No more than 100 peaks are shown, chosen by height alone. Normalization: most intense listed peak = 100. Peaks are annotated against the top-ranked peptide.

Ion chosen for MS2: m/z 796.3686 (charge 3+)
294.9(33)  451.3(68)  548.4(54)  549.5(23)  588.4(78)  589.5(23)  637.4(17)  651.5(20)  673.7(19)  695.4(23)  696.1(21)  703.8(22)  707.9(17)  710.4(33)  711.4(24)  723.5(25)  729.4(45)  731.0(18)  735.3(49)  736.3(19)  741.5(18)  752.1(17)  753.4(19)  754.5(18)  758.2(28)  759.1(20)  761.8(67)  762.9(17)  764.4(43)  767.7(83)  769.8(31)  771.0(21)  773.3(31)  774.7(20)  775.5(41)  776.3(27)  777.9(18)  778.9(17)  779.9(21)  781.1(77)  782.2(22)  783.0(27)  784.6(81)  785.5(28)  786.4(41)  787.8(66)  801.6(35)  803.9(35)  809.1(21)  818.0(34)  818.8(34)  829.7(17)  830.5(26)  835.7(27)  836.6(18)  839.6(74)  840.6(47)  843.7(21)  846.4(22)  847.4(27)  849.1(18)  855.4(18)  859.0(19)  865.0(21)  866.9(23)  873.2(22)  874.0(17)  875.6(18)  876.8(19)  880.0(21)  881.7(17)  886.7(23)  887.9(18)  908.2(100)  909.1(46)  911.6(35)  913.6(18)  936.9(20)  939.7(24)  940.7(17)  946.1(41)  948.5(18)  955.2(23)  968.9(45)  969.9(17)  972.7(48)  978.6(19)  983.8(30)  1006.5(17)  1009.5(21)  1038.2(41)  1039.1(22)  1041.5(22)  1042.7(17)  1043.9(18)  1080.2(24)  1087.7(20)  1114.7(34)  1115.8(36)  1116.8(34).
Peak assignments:
y1+ +K(tmtpro)	451.3
y2+ +H	588.4
y3+ +F	735.3
y6+ +MFT	1114.7
y8++ +TM	673.7
y10++ +ME	803.9
y11++ +A	839.6
y12++ +H	908.2
y13++ +E	972.7
y14++ +M	1038.2
b7+	781.1
b9+ +ME	1041.5
b11++ +TM	637.4
b16++	968.9
y2+ isotope	589.5
y3+ isotope	736.3
b7+ isotope	782.2
b9+ isotope	1042.7
Ranking:
- PSQMEHAMETMMFTFHK(tmtpro) (confidence 0.99)
Chemical formula: C98[13C]7H160N24[15N]2O29S4
Source protein: Protein S100-A10 (S100A10, P60903)
Measured neutral mass: 2386.084 Da

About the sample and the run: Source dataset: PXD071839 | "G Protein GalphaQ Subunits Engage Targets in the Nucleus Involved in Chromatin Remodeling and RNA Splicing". Species: Homo sapiens. For digestion, trypsin was used. MS/MS on Orbitrap Fusion, fragmentation by CID. Low-resolution MS/MS; allow 0.5 m/z on fragment masses.